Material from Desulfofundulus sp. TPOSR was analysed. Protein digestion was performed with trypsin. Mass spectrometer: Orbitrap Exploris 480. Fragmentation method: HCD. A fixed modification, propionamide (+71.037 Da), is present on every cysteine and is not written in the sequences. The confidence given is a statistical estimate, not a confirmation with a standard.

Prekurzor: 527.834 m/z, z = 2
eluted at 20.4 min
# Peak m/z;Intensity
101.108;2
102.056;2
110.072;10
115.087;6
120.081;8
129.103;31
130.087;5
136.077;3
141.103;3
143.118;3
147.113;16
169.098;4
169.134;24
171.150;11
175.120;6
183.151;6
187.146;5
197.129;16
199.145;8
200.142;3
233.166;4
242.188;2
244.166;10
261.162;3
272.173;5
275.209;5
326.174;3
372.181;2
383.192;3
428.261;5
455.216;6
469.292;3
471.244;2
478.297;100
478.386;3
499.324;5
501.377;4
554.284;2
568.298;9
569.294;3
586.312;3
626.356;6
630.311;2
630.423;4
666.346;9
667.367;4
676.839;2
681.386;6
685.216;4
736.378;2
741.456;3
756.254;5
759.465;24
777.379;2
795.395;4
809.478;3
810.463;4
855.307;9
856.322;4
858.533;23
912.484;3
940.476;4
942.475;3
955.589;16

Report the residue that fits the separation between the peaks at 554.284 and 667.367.
A residue mass of 113.084, that of leucine or isoleucine (L/I), matches the observed gap of 113.083.

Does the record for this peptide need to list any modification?
None to report.

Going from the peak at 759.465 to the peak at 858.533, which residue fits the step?
That is a gap of 99.068, so it matches valine (V) (residue mass 99.068).

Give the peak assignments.
101.108 -> immonium K | 102.056 -> immonium E | 129.103 -> y1-H2O | 130.087 -> y1-NH3 | 147.113 -> y1 | 169.134 -> a2 | 197.129 -> b2 | 242.188 -> int LK | 275.209 -> y2 | 326.174 -> int PVE | 372.181 -> int EEI | 455.216 -> int PVEE | 469.292 -> y8-H2O(2+) | 471.244 -> int VEEI | 478.297 -> y8(2+) | 501.377 -> y4 | 554.284 -> b5 | 568.298 -> int PVEEI | 630.423 -> y5 | 667.367 -> b6 | 681.386 -> int PVEEIL | 741.456 -> y6-H2O | 759.465 -> y6 | 858.533 -> y7 | 955.589 -> y8

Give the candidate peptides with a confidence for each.
  VPVEEILKK - near certain, 99%

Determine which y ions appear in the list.
y1, y2, y4, y5, y6, y7 and y8.

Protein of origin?
Phosphomethylpyrimidine synthase (thiC, A0A1M6JLY2, Desulfofundulus thermosubterraneus), residues 25 to 33.